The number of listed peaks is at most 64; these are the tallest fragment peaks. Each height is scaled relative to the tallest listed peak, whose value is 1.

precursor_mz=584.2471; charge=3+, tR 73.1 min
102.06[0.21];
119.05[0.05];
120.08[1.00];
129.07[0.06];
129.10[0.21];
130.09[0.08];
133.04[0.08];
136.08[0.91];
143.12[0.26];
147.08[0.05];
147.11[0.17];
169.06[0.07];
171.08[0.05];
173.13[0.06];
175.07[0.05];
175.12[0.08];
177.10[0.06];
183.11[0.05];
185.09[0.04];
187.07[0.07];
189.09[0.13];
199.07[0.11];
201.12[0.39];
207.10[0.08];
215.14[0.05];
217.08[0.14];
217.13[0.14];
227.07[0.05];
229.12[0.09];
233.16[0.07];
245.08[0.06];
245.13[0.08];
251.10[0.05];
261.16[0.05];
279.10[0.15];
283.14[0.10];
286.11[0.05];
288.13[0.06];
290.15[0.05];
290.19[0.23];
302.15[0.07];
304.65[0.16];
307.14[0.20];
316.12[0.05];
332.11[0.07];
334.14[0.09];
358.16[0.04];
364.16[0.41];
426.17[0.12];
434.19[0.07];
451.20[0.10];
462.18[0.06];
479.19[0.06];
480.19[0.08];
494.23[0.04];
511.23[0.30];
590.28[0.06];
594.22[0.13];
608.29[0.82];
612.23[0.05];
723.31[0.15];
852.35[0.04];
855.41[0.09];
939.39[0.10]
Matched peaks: 147.11 = y1 +K, 307.14 = y2 +C(cam), 364.16 = y3 +G, 511.23 = y4 +F, 608.29 = y5 +P, 304.65 = y5(2+), 723.31 = y6 +D, 852.35 = y7 +E, 939.39 = y8 +S, 187.07 = b2 +EG, 334.14 = b3 +F, 612.23 = b5 +YD, 129.10 = y1-H2O, 130.09 = y1-NH3, 169.06 = b2-H2O, 479.19 = b4-H2O, 594.22 = b5-H2O, 102.06 = a1, 147.08 = SS-CO internal, 173.13 = LS-CO internal, 175.07 = SS internal, 183.11 = LS-H2O internal, 189.09 = SE-CO internal, 199.07 = SE-H2O internal, 201.12 = LS internal, 217.08 = SE internal, 217.13 = PF-CO internal, 227.07 = ED-H2O internal, 229.12 = DL internal, 245.08 = ED internal, 245.13 = PF internal, 251.10 = YD-CO internal, 279.10 = YD internal, 302.15 = PFG internal, 332.11 = SED internal, 426.17 = FYD internal, 462.18 = PFGC(cam) internal, 120.08 = imm F, 133.04 = imm C(cam), 136.08 = imm Y
Call: EGFYDLSSEDPFGC(cam)K
P(correct): 99%
Chemical formula: C77H107N17O28S
Monoisotopic mass: 1749.7192 Da
Precursor mass error: +0.1 ppm
Bond coverage: 11 of 14
Residues the ladder does not order: E1-G2, Y4-D5, L6-S7

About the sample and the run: Species sampled: Homo sapiens. Experimental condition: strain: normal human dermal fibroblasts (primary); material: cell culture supernatant (secreted proteins); treatment: untreated control; method: label-free DDA, Q Exactive. Protein digestion was performed with trypsin. Fragment ions were generated by HCD.